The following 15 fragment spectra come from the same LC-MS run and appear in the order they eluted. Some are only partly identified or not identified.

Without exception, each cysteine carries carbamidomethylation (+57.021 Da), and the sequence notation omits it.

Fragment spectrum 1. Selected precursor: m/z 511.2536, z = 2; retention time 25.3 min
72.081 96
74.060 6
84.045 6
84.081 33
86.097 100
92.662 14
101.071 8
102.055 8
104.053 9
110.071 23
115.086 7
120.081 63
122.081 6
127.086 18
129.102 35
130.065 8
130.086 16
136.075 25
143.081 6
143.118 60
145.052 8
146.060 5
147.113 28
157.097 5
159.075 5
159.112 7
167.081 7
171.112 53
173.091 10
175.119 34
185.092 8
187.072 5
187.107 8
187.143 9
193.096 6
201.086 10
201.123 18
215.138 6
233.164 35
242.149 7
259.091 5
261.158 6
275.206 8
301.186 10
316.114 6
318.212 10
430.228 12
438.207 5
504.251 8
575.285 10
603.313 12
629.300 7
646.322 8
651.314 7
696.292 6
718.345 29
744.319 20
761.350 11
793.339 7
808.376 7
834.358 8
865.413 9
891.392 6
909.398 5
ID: LFDANK(carb)DR, tentative, 40% / anything else, tentative, 60%
Annotated peaks: 175.119 [y1], 575.285 [y4], 646.322 [y5], 761.350 [y6], 261.158 [b2], 629.300 [y5-NH3], 744.319 [y6-NH3], 891.392 [y7-NH3], 233.164 [a2], 86.097 [imm L/I], 120.081 [imm F]

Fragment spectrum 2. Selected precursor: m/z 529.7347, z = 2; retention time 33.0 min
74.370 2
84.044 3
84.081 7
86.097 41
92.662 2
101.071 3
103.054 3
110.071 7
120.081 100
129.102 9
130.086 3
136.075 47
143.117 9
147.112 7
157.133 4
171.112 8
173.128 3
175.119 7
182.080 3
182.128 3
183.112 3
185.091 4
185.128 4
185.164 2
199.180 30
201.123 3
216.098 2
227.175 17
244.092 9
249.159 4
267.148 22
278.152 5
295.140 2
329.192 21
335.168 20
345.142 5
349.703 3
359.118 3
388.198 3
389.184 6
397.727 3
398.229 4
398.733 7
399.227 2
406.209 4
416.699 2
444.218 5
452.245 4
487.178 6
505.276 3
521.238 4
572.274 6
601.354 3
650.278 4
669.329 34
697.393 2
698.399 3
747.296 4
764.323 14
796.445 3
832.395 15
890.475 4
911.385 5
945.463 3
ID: FFNEDQMK, firm, 99%
Order taken from the database: none
Annotated peaks: 147.112 [y1], 278.152 [y2], 406.209 [y3], 521.238 [y4], 650.278 [y5], 764.323 [y6], 911.385 [y7], 295.140 [b2], 129.102 [y1-H2O], 130.086 [y1-NH3], 388.198 [y3-H2O], 389.184 [y3-NH3], 747.296 [y6-NH3], 267.148 [a2], 359.118 [internal NED], 487.178 [internal NEDQ], 84.044 [imm E-H2O], 84.081 [imm K-NH3], 101.071 [imm Q], 120.081 [imm F]

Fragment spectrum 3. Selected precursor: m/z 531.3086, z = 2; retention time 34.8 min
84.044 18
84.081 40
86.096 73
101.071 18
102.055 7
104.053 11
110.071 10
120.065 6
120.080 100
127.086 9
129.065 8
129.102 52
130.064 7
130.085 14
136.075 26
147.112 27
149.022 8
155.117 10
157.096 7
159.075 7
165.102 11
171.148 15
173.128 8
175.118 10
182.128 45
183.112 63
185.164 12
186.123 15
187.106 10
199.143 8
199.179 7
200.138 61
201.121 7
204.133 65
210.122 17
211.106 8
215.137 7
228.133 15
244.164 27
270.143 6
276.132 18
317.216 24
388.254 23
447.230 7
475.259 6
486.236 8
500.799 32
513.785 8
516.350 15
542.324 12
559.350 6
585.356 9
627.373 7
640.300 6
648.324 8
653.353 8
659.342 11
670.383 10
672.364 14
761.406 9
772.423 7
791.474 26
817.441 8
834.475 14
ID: QVFQK(carb)ALGK, good, 90%
Order taken from the database: Q1-V2, F3-Q4
Annotated peaks: 147.112 [y1], 204.133 [y2], 317.216 [y3], 388.254 [y4], 559.350 [y5], 834.475 [y7], 228.133 [b2], 129.102 [y1-H2O], 130.085 [y1-NH3], 186.123 [y2-H2O], 187.106 [y2-NH3], 542.324 [y5-NH3], 670.383 [y6-NH3], 210.122 [b2-H2O], 211.106 [b2-NH3], 486.236 [b4-NH3], 101.071 [a1], 200.138 [a2], 276.132 [internal FQ], 447.230 [internal FQK(carb)], 84.044 [imm Q-NH3], 84.081 [imm K-NH3], 86.096 [imm L/I], 120.080 [imm F]

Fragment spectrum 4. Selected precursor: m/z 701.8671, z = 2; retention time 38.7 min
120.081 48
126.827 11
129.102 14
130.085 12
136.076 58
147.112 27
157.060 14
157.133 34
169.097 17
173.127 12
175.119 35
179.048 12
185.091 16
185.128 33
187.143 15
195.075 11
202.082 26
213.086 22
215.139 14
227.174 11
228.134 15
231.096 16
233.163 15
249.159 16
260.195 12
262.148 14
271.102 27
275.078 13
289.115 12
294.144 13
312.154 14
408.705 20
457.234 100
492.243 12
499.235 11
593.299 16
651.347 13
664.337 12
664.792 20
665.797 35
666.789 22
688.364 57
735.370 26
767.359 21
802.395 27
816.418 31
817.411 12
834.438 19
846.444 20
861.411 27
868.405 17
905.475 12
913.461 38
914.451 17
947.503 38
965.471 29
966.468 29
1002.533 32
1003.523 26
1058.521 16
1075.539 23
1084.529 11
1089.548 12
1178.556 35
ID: AIESPAVAAPAYSR, firm, 99%
Order taken from the database: A1-I2, P10-Y12
Annotated peaks: 175.119 [y1], 262.148 [y2], 593.299 [y5], 664.337 [y6], 735.370 [y7], 834.438 [y8], 905.475 [y9], 1002.533 [y10], 1089.548 [y11], 185.128 [b2], 816.418 [y8-H2O], 817.411 [y8-NH3], 157.133 [a2], 136.076 [imm Y]

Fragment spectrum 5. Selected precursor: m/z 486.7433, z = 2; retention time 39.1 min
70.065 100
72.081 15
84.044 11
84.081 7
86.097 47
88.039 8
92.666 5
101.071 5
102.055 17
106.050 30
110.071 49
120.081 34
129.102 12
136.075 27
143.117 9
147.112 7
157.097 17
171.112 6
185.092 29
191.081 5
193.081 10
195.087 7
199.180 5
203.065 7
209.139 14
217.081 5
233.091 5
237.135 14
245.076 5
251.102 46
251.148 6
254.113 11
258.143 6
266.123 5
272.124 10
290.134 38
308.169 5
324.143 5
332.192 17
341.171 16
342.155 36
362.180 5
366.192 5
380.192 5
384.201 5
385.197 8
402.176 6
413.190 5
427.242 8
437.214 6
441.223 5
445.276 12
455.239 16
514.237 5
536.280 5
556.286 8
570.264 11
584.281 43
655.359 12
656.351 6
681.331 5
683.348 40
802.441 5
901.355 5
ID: FGHLEVPSS, firm, 99%
Order taken from the database: F1-H3
Annotated peaks: 106.050 [y1], 193.081 [y2], 290.134 [y3], 342.155 [b3], 455.239 [b4], 584.281 [b5], 683.348 [b6], 88.039 [y1-H2O], 272.124 [y3-H2O], 324.143 [b3-H2O], 427.242 [a4], 556.286 [a5], 655.359 [a6], 157.097 [internal PS-CO], 185.092 [internal PS], 195.087 [internal GH], 251.148 [internal HL], 308.169 [internal GHL], 362.180 [internal HLE-H2O], 380.192 [internal HLE], 437.214 [internal GHLE], 70.065 [imm P], 72.081 [imm V], 84.044 [imm E-H2O], 86.097 [imm L/I], 102.055 [imm E], 110.071 [imm H], 120.081 [imm F]

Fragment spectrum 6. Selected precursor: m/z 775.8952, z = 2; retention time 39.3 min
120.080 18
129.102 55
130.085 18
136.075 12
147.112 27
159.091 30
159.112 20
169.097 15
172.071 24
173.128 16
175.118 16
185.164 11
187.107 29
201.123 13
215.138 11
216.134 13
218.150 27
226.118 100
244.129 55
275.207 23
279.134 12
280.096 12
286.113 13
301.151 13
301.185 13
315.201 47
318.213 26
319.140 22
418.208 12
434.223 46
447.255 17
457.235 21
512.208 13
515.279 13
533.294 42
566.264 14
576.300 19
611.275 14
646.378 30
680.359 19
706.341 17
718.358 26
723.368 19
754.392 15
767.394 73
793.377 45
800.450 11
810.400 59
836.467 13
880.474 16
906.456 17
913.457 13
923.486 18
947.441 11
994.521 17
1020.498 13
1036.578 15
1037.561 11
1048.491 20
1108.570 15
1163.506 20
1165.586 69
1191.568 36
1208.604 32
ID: VSGVGNNISFEEK(carb)K, good, 90%
Order taken from the database: V1-S2, G5-N7
Annotated peaks: 147.112 [y1], 318.213 [y2], 447.255 [y3], 576.300 [y4], 723.368 [y5], 810.400 [y6], 923.486 [y7], 1208.604 [y10], 187.107 [b2], 244.129 [b3], 129.102 [y1-H2O], 130.085 [y1-NH3], 301.185 [y2-NH3], 706.341 [y5-NH3], 793.377 [y6-NH3], 906.456 [y7-NH3], 1020.498 [y8-NH3], 1191.568 [y10-NH3], 169.097 [b2-H2O], 226.118 [b3-H2O], 611.275 [b7-NH3], 159.112 [a2], 216.134 [a3], 172.071 [internal GN], 173.128 [internal IS-CO], 201.123 [internal IS], 286.113 [internal GNN], 301.151 [internal EK(carb)], 120.080 [imm F]

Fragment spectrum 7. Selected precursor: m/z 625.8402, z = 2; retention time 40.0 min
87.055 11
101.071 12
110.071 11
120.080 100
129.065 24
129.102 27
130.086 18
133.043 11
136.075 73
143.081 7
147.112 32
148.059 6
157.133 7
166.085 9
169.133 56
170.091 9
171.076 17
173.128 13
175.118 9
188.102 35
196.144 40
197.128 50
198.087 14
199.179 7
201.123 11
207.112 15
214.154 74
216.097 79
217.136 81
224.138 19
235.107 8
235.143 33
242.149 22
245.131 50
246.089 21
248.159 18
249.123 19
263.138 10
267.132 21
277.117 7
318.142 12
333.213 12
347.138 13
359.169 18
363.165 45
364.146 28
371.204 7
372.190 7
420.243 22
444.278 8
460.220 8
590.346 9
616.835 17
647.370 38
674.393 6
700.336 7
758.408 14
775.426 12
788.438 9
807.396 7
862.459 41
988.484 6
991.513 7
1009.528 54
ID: QIFSQGGISSVK, firm, 99%
Order taken from the database: Q1-I2, G7-I8, S10-V11
Annotated peaks: 147.112 [y1], 333.213 [y3], 420.243 [y4], 590.346 [y6], 647.370 [y7], 775.426 [y8], 862.459 [y9], 1009.528 [y10], 242.149 [b2], 129.102 [y1-H2O], 130.086 [y1-NH3], 758.408 [y8-NH3], 991.513 [y10-H2O], 224.138 [b2-H2O], 371.204 [b3-H2O], 372.190 [b3-NH3], 700.336 [b7-H2O], 101.071 [a1], 214.154 [a2], 616.835 [parent-H2O 2+], 363.165 [internal FSQ], 120.080 [imm F]

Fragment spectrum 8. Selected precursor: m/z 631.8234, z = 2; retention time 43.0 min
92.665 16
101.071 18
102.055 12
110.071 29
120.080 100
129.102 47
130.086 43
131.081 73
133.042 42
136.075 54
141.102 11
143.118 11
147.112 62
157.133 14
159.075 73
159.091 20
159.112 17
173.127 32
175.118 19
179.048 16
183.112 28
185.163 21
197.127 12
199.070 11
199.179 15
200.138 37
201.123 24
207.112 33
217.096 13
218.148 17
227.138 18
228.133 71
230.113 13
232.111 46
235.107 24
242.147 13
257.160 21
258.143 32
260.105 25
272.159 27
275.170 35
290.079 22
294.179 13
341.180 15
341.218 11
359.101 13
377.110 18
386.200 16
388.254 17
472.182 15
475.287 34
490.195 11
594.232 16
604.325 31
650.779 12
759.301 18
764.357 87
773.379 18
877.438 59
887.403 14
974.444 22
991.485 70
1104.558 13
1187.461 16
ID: SALNLCESLQK, firm, 99%
Order taken from the database: S1-A2
Annotated peaks: 147.112 [y1], 275.170 [y2], 388.254 [y3], 475.287 [y4], 604.325 [y5], 764.357 [y6], 877.438 [y7], 991.485 [y8], 1104.558 [y9], 159.075 [b2], 272.159 [b3], 386.200 [b4], 129.102 [y1-H2O], 130.086 [y1-NH3], 257.160 [y2-H2O], 258.143 [y2-NH3], 974.444 [y8-NH3], 131.081 [a2], 341.218 [internal LNL], 359.101 [internal CES-H2O], 377.110 [internal CES], 490.195 [internal LCES], 101.071 [imm Q], 102.055 [imm E], 133.042 [imm C(cam)]

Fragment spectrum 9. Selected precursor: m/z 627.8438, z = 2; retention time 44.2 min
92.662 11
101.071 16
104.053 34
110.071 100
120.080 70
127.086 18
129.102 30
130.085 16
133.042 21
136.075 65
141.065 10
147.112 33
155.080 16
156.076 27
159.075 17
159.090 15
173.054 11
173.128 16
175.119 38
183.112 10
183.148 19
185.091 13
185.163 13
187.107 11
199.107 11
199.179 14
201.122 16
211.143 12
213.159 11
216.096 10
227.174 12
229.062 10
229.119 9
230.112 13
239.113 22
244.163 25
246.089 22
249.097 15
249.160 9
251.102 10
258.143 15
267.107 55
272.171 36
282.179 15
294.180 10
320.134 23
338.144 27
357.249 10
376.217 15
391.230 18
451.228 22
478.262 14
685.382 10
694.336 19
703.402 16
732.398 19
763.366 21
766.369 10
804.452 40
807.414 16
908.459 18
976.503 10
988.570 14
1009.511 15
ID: HEALPLAFTQK, firm, 99%
Order taken from the database: H1-E2, P5-A7, T9-Q10
Annotated peaks: 147.112 [y1], 376.217 [y3], 804.452 [y7], 988.570 [y9], 267.107 [b2], 338.144 [b3], 451.228 [b4], 732.398 [b7], 129.102 [y1-H2O], 130.085 [y1-NH3], 258.143 [y2-NH3], 249.097 [b2-H2O], 320.134 [b3-H2O], 239.113 [a2], 282.179 [internal ALP], 101.071 [imm Q], 110.071 [imm H], 120.080 [imm F]

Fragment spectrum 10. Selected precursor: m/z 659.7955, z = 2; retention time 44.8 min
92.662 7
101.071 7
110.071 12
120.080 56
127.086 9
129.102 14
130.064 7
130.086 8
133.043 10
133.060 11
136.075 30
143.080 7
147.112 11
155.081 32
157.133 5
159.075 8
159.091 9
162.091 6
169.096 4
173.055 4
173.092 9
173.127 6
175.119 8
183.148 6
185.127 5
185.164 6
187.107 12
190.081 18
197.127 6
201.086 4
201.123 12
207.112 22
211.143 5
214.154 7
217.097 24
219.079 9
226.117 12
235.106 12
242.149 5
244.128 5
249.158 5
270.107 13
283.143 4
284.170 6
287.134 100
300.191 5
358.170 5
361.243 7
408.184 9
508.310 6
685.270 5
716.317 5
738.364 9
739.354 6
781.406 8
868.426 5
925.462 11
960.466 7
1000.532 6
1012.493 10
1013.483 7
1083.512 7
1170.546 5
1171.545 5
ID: QLGCGWATSAPGN, fair, 80% / anything else, speculative, 20%
Annotated peaks: 133.060 [y1], 190.081 [y2], 287.134 [y3], 358.170 [y4], 242.149 [b2], 173.055 [y2-NH3], 270.107 [y3-NH3], 685.270 [b6-NH3], 101.071 [a1], 214.154 [a2], 226.117 [internal APG], 133.043 [imm C(cam)], 159.091 [imm W]

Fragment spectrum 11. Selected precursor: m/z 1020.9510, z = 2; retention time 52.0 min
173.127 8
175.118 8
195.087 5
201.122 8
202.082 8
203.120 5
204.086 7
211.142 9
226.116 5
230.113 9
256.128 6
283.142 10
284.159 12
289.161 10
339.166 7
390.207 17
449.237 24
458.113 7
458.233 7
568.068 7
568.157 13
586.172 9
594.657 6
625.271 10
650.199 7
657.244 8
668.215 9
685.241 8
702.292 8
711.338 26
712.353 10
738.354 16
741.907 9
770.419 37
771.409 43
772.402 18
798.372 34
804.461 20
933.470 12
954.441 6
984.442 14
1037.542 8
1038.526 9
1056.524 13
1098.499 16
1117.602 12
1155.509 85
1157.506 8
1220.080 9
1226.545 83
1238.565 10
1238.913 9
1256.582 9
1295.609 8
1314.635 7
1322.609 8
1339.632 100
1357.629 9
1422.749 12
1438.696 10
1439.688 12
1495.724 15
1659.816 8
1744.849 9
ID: SNDDNGVLAGNWSGTYTGGR, firm, 99%
Order taken from the database: S1-N2, D3-N5, G14-Y16
Annotated peaks: 175.118 [y1], 289.161 [y3], 390.207 [y4], 711.338 [y7], 798.372 [y8], 984.442 [y9], 1098.499 [y10], 1155.509 [y11], 1226.545 [y12], 1339.632 [y13], 1438.696 [y14], 1495.724 [y15], 202.082 [b2], 1322.609 [y13-NH3], 586.172 [b6-NH3], 685.241 [b7-NH3], 1439.688 [y14 iso1]

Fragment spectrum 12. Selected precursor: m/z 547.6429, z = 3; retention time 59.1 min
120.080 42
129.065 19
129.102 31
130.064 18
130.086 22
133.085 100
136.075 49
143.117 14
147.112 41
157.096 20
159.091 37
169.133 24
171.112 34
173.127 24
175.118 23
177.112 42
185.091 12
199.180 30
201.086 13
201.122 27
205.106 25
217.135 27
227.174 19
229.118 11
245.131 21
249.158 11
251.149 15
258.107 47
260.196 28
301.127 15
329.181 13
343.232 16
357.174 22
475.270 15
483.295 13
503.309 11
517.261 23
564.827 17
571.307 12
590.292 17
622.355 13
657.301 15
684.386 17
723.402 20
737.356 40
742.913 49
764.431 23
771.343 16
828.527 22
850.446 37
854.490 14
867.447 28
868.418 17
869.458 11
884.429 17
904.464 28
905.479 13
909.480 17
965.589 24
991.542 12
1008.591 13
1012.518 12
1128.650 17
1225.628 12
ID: unassigned

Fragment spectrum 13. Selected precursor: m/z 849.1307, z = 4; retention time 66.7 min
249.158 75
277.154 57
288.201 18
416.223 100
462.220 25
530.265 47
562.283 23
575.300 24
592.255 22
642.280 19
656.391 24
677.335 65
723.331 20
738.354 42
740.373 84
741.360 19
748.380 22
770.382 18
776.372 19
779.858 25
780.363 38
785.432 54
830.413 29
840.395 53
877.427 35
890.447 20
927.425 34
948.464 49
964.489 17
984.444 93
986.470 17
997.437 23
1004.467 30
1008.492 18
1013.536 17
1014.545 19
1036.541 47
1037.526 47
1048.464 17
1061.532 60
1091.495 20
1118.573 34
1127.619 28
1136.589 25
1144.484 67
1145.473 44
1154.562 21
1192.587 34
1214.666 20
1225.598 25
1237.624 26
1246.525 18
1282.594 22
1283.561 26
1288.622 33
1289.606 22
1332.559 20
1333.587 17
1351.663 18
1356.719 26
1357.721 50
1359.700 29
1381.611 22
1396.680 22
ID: IYVDAVINHMCGNAVSAGTSSTCGSYFNPGSR with an M+1 precursor, tentative, 60% / IYVDAVIN(deam)HMCGNAVSAGTSSTCGSYFNPGSR, speculative, 15% / IYVDAVINHMCGN(deam)AVSAGTSSTCGSYFNPGSR, speculative, 10% / anything else, speculative, 15%
Annotated peaks for the first candidate: 416.223 [y4], 530.265 [y5], 677.335 [y6], 840.395 [y7], 927.425 [y8], 984.444 [y9], 1144.484 [y10], 1332.559 [y12], 277.154 [b2], 562.283 [b5], 779.858 [b14 2+], 249.158 [a2], 780.363 [b14 2+ iso1]

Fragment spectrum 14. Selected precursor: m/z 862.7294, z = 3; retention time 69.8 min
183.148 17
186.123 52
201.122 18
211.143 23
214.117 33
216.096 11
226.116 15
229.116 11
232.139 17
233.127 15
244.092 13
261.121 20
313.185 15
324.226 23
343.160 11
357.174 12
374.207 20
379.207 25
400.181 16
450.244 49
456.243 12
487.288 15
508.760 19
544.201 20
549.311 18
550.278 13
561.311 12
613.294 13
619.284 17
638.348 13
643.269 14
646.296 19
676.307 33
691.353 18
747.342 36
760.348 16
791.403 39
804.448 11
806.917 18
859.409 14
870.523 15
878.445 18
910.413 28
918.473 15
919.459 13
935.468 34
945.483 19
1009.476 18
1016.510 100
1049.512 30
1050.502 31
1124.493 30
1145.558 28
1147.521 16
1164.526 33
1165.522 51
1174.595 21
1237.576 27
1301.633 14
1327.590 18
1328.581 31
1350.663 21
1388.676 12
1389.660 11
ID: NVVDGQPFTNWYDN(deam)GSNQVAFGR, fair, 80% / NVVDGQPFTNWYDNGSNQVAFGR with an M+1 precursor, speculative, 10%
A deamidated peptide is hard to tell from a heavier isotope of the unmodified one.
Annotated peaks for the first candidate: 232.139 [y2], 379.207 [y3], 450.244 [y4], 549.311 [y5], 791.403 [y7], 878.445 [y8], 935.468 [y9], 1050.502 [y10], 1165.522 [y11], 1328.581 [y12], 214.117 [b2], 313.185 [b3], 613.294 [b6], 1147.521 [y11-H2O], 186.123 [a2], 400.181 [internal VDGQ], 646.296 [internal PFTNW]

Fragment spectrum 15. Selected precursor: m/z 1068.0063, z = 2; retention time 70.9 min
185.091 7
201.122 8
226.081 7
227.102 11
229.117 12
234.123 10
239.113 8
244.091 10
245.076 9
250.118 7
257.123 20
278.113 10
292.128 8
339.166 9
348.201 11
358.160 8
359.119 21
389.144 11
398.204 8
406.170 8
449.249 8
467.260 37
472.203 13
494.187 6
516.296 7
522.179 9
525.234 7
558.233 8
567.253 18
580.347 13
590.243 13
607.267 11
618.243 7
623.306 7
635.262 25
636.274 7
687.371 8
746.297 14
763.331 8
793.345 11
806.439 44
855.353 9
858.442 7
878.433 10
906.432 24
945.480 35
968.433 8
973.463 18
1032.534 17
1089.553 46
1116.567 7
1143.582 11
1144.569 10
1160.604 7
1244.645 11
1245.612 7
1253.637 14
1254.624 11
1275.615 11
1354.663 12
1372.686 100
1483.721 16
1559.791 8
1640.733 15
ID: LDENYQPWGPEPELPLHT, firm, 99%
Order taken from the database: L1-D2, P7-W8, P10-E11, P12-E13, P15-L16, H17-T18
Annotated peaks: 257.123 [y2], 467.260 [y4], 580.347 [y5], 806.439 [y7], 1032.534 [y9], 1089.553 [y10], 1372.686 [y12], 229.117 [b2], 358.160 [b3], 472.203 [b4], 635.262 [b5], 763.331 [b6], 239.113 [y2-H2O], 449.249 [y4-H2O], 1354.663 [y12-H2O], 1483.721 [y13-NH3], 618.243 [b5-NH3], 746.297 [b6-NH3], 201.122 [a2], 607.267 [a5], 226.081 [internal EN-H2O], 227.102 [internal PE], 244.091 [internal EN], 245.076 [internal DE], 250.118 [internal NY-CO], 278.113 [internal NY], 292.128 [internal YQ], 348.201 [internal PLH], 359.119 [internal DEN], 406.170 [internal NYQ], 522.179 [internal DENY], 567.253 [internal PWGPE]

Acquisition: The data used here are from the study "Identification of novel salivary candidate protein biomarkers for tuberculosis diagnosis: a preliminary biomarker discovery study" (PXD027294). Derived from Homo sapiens. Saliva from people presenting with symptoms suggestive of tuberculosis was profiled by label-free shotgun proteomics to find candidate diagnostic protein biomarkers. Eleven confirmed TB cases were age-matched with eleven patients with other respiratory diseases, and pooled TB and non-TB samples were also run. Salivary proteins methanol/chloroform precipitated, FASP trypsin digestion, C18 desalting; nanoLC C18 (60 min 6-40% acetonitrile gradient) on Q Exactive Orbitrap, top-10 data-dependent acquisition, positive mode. Recorded for this sample: material: saliva. The digestion used trypsin. Setup: Q Exactive, HCD.